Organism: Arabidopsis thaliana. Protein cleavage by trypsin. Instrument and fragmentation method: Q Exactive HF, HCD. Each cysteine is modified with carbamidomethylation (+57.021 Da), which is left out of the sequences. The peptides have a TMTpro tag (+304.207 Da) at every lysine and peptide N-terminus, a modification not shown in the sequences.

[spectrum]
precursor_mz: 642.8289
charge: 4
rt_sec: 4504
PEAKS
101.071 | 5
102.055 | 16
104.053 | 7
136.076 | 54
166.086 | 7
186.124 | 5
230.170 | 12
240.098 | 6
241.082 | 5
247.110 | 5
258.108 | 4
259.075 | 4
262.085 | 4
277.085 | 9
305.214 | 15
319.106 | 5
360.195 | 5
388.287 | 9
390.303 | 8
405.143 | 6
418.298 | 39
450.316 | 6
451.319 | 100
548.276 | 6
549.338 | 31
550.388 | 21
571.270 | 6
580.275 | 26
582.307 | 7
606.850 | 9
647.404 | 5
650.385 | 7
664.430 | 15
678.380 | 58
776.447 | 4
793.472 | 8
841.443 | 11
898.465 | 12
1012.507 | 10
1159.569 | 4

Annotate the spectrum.
y1	451.32
y2	550.39
y3	664.43
y4	793.47
b1	418.30
b2	549.34
b3	678.38
b4	841.44
b5	898.47
b6	1012.51
y3-NH3	647.40
y4-NH3	776.45
a1	390.30
a3	650.39
EQ-H2O internal	240.10
VM[Oxidation] internal	247.11
EQ internal	258.11
M[Oxidation]E-H2O internal	259.08
NM[Oxidation] internal	262.09
M[Oxidation]E internal	277.09
GNM[Oxidation] internal	319.11
M[Oxidation]LV internal	360.20
M[Oxidation]EQ internal	405.14
imm. Q	101.07
imm. E	102.06
imm. M	104.05
imm. Y	136.08
intact tag	305.21

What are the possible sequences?
LMEYGNM[Oxidation]LVM[Oxidation]EQENVK
Confidence: 0.99
Not ruled out: none